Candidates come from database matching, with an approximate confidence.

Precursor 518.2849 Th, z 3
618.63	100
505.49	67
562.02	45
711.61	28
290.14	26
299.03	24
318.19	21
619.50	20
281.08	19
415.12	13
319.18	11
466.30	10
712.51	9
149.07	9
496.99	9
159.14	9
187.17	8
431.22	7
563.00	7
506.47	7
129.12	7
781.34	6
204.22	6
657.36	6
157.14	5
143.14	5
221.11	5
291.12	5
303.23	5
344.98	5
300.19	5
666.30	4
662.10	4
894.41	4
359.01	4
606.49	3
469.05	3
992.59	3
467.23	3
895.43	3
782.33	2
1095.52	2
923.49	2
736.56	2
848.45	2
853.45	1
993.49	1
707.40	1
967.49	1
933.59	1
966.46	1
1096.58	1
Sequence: MWLLPVRPQEAGR [very strong, 99%]
PTMs: none
Matched intensity: 67%
Bonds covered: 7 of 12
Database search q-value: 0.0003
Protein match: Dystonin (Dst, Q91ZU6)
Location: 1733-1745
Taxon: Mus musculus
What each peak is: y3 (303.23), y5++ (281.08), y6 (657.36), y9++ (505.49), y10++ (562.02), y11++ (618.63), y12++ (711.61), b2 (318.19), b3 (431.22), y1-H2O (157.14), y4-NH3 (415.12), y8-H2O+++ (299.03), y9-NH3 (992.59), a2 (290.14), W immonium (159.14)

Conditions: Source organism: Mus musculus. Recorded for this sample: strain: TX1072 female embryonic stem cell line or derived clone; material: embryonic stem cell nuclear extract; extract: anti-FLAG immunoprecipitation, on-bead digest. The proteins were cleaved with trypsin. MS2 spectra: HCD, acquired on Orbitrap Fusion. Fragment tolerance: 0.5 m/z.